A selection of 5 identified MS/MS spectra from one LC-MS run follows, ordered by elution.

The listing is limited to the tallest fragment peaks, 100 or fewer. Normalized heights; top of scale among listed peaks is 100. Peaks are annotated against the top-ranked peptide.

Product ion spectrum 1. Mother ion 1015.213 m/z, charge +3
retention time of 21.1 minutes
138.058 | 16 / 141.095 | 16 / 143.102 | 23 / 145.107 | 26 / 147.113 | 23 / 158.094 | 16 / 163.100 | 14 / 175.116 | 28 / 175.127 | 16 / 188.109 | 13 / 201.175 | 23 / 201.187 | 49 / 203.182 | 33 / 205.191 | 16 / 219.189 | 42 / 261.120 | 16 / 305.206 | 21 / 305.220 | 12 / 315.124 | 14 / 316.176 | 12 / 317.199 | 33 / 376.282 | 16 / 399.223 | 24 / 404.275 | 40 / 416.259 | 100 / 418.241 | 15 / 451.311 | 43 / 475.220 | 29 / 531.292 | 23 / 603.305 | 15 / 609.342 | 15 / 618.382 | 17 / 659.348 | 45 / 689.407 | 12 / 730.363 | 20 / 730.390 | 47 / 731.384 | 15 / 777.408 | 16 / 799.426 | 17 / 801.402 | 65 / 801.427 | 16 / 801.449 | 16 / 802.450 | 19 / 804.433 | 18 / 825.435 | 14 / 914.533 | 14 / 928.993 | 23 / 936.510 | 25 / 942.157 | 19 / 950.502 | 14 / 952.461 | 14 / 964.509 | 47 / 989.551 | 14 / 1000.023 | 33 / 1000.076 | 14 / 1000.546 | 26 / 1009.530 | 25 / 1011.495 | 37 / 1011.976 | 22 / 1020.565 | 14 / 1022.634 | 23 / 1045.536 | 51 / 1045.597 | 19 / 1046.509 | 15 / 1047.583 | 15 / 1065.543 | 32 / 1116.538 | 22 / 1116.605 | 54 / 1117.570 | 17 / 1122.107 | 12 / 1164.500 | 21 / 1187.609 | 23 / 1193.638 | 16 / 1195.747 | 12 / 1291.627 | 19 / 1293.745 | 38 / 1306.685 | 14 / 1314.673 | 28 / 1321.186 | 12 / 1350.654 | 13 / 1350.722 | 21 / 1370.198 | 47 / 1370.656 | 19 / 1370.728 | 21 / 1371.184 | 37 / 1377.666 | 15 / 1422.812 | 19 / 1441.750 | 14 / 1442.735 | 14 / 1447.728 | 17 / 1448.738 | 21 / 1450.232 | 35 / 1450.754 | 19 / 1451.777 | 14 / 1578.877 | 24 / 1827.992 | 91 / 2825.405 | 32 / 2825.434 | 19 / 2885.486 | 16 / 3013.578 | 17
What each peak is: 175.12 = y1 | 317.20 = y3 | 416.26 = y4 | 531.29 = y5 | 659.35 = y6 | 730.39 = y7 | 801.43 = y8 | 1045.54 = y10 | 1116.61 = y11 | 1187.61 = y12 | 1350.65 = y13 | 1447.73 = y14 | 1011.50 = y19++ | 404.28 = b1 | 1022.63 = b4 | 1293.75 = b6 | 1422.81 = b7 | 928.99 = b11++ | 964.51 = b12++ | 1000.02 = b13++ | 1065.54 = b14++ | 1122.11 = b15++ | 1314.67 = b19++ | 158.09 = y1-NH3 | 1578.88 = b9-H2O | 376.28 = a1 | 1009.53 = precursor-NH3+++ | 1448.74 = y14 isotope
Rank 1: (+304.21)-VK(+304.21)ADRDESSPYAAMLAAQDVAAR, probability 99%
Modified residues: an iTRAQ 8-plex tag on the N-terminus and an iTRAQ 8-plex tag on K2 | Matched intensity: 36% | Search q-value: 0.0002

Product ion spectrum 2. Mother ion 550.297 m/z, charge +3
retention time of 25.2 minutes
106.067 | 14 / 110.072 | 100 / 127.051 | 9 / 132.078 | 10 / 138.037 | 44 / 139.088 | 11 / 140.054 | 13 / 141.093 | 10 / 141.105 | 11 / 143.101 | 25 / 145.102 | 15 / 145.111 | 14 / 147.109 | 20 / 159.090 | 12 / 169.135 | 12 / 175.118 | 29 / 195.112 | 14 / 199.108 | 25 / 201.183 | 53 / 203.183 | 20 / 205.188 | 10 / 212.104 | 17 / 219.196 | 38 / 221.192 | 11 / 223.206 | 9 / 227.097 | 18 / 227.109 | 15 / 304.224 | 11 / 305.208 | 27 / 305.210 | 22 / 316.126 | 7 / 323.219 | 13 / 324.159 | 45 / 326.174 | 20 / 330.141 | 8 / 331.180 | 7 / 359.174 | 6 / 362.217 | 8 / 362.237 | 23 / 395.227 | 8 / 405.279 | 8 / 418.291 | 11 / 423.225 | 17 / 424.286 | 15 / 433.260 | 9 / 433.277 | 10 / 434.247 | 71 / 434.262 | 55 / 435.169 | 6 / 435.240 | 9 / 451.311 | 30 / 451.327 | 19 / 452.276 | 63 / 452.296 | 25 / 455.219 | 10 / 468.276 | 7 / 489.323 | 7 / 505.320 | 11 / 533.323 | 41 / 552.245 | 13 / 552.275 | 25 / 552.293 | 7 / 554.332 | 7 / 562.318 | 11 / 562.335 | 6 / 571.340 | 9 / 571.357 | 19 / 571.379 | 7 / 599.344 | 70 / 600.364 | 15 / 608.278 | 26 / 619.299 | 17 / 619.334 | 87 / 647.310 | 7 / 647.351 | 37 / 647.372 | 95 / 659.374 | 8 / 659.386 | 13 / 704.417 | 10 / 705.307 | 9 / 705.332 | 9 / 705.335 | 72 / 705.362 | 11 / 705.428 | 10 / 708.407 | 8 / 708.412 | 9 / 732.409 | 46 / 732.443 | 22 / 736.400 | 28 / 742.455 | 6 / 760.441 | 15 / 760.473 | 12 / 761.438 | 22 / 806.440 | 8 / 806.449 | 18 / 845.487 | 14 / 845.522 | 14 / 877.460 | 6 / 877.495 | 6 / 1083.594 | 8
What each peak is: 175.12 = y1 | 608.28 = y6 | 705.33 = y7 | 362.24 = b1 | 433.28 = b2 | 562.32 = b3 | 619.33 = b4 | 732.41 = b5 | 845.49 = b6 | 330.14 = y3-NH3 | 405.28 = a2 | 305.21 = tag ion
Rank 1: (+304.21)-GAEGILVPGGFGDR, probability 90%
Modified residues: an iTRAQ 8-plex tag on the N-terminus | Matched intensity: 14% | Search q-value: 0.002

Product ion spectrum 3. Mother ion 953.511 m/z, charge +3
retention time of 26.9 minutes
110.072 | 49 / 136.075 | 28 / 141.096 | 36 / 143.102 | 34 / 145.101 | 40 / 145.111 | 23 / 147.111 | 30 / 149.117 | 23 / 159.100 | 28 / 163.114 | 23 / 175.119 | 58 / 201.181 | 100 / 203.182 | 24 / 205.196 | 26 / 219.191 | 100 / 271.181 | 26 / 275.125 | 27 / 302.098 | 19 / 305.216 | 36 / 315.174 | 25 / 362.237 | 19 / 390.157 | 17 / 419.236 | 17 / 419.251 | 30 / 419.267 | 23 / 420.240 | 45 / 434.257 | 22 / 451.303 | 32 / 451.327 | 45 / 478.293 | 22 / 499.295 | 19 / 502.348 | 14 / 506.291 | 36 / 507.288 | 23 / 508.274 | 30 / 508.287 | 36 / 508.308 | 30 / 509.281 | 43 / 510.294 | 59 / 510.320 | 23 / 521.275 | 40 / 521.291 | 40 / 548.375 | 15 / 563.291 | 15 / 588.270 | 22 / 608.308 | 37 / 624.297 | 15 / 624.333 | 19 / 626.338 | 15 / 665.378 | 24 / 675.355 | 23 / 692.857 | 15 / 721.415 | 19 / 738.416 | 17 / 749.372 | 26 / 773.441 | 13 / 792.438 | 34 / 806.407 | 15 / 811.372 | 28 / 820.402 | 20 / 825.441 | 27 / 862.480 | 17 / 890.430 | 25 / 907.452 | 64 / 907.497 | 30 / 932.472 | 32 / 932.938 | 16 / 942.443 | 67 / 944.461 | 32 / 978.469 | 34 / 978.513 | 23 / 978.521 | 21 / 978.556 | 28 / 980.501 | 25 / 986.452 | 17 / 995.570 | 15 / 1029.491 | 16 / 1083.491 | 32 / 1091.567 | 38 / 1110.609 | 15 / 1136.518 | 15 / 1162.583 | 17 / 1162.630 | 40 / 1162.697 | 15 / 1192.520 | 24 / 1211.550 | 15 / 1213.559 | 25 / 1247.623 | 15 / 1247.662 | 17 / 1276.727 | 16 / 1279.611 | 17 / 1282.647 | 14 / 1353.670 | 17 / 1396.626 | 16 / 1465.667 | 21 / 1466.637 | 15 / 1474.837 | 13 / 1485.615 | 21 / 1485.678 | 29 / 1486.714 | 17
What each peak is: 451.33 = y1 | 738.42 = y4 | 995.57 = y7 | 1110.61 = y8 | 1247.66 = y9 | 624.33 = y9++ | 692.86 = y10++ | 521.29 = b2 | 608.31 = b3 | 721.42 = b4 | 792.44 = b5 | 907.45 = b6 | 978.51 = b7 | 1091.57 = b8 | 1162.63 = b9 | 932.47 = b15++ | 907.50 = y6-NH3 | 978.56 = y7-NH3 | 110.07 = imm(H) | 305.22 = tag ion
Rank 1: (+304.21)-TDSLADALAIAQHHDAVSGTEK(+304.21), probability 99%
Modified residues: an iTRAQ 8-plex tag on the N-terminus and an iTRAQ 8-plex tag on K22 | Matched intensity: 22% | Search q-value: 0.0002

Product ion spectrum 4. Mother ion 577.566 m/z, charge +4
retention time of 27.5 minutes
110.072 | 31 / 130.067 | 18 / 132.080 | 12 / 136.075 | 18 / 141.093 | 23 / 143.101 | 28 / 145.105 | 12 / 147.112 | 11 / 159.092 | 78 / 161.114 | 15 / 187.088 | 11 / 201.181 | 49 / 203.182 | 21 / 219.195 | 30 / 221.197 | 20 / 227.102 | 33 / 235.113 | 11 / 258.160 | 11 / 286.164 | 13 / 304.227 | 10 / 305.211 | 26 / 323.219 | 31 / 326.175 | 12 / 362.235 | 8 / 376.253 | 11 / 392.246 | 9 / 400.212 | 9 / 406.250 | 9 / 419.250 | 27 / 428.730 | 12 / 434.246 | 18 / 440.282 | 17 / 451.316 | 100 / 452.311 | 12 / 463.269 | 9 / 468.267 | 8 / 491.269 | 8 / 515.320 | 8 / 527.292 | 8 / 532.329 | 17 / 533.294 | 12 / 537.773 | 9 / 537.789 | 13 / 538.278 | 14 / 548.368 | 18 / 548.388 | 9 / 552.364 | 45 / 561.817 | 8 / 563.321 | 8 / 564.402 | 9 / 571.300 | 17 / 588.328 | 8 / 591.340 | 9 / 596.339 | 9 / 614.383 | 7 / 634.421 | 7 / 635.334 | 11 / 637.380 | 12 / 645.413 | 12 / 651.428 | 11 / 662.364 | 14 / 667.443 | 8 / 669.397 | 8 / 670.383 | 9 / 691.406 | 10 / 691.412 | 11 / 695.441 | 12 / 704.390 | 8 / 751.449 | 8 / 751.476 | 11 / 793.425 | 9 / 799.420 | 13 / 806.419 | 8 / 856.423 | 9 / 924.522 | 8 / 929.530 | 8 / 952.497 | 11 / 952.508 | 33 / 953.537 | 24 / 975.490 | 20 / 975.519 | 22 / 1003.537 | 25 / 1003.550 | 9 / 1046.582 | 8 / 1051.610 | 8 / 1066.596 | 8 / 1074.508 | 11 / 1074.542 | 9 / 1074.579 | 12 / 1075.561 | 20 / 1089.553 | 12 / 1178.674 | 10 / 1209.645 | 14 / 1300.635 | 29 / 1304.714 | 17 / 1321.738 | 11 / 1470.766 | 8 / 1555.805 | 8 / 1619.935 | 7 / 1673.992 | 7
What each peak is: 451.32 = y1 | 552.36 = y2 | 651.43 = y3 | 419.25 = y4++ | 434.25 = b1 | 571.30 = b2 | 286.16 = b2++ | 670.38 = b3 | 799.42 = b4 | 400.21 = b4++ | 428.73 = b5++ | 1074.54 = b7 | 537.77 = b7++ | 1300.64 = b9 | 1470.77 = b11 | 406.25 = a1 | 110.07 = imm(H) | 159.09 = imm(W) | 305.21 = tag ion
Rank 1: (+304.21)-EHVEGFAPEVAWVTK(+304.21), probability 99%
Modified residues: an iTRAQ 8-plex tag on the N-terminus and an iTRAQ 8-plex tag on K15 | Matched intensity: 30% | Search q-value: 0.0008

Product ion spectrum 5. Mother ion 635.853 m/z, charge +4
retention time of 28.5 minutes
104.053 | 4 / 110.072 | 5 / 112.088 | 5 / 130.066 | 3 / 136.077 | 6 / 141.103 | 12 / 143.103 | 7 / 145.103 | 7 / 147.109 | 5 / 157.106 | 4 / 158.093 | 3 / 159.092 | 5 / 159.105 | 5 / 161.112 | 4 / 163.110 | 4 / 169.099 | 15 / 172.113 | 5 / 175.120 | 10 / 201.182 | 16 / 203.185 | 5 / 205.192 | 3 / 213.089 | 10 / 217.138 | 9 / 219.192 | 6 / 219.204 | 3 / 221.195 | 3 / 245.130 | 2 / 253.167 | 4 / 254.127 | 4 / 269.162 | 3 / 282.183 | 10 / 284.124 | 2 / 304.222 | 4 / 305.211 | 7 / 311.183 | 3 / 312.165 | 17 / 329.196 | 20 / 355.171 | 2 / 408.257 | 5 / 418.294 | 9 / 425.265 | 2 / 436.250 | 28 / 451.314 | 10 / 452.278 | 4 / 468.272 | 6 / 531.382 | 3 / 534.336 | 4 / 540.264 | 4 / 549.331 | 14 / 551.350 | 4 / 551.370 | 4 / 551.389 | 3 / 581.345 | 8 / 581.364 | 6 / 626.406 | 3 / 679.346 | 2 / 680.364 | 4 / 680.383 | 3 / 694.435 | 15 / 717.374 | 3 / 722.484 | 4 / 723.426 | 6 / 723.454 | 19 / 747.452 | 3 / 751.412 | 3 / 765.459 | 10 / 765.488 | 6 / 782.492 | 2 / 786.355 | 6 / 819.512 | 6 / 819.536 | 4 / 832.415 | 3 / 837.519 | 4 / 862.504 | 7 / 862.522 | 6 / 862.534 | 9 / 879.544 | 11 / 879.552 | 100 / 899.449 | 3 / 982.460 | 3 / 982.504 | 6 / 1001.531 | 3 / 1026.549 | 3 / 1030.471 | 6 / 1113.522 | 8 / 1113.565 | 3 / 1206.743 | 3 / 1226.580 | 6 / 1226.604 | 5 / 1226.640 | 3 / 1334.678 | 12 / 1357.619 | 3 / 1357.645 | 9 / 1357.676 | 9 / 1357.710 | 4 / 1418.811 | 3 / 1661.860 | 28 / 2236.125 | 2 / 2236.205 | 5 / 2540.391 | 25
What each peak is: 175.12 = y1 | 329.20 = y3 | 782.49 = y7 | 879.55 = y8 | 1206.74 = y11 | 1418.81 = y13 | 436.25 = b1 | 549.33 = b2 | 680.38 = b3 | 751.41 = b4 | 1334.68 = b9 | 717.37 = b10++ | 1661.86 = b12 | 157.11 = y1-H2O | 158.09 = y1-NH3 | 311.18 = y3-H2O | 312.17 = y3-NH3 | 468.27 = y4-NH3 | 581.35 = y5-NH3 | 694.44 = y6-NH3 | 765.46 = y7-NH3 | 862.52 = y8-NH3 | 408.26 = a1 | 2540.39 = precursor | 141.10 = int PA-CO | 169.10 = int PA | 217.14 = int IM-CO | 245.13 = int IM | 282.18 = int PAL | 284.12 = int DPA | 540.26 = int PDVLD | 104.05 = imm(M) | 112.09 = imm(R-NH3) | 305.21 = tag ion
Rank 1: (+304.21)-MIMATNRPDVLDPALLRPGR, probability 99%
Modified residues: an iTRAQ 8-plex tag on the N-terminus | Matched intensity: 54% | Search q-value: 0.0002

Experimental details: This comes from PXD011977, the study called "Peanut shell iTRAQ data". The sample material stems from Arachis hypogaea. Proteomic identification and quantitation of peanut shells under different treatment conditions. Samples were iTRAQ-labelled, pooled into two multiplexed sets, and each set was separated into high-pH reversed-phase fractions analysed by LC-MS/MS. Sample details: run type: fraction series; material: shell; extract: high-pH reversed-phase peptide fraction; itraq channels: mixed treatment conditions. Proteins were digested with trypsin. Recorded on TripleTOF 5600.